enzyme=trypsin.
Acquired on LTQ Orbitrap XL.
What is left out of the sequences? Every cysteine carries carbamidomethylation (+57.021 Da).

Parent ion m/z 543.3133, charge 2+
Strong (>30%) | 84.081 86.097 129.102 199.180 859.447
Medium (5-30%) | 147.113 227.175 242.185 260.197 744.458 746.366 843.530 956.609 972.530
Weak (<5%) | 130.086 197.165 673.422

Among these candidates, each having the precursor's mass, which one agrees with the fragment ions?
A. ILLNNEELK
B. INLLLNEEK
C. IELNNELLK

The peptide is ILLNNEELK (A).

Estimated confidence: very high
Marked peaks: 84.081 [imm. K-NH3], 86.097 [imm. L/I], 129.102 [y1-H2O], 130.086 [y1-NH3], 147.113 [y1], 199.180 [a2], 227.175 [b2], 242.185 [y2-H2O], 260.197 [y2], 746.366 [y6], 859.447 [y7], 972.530 [y8]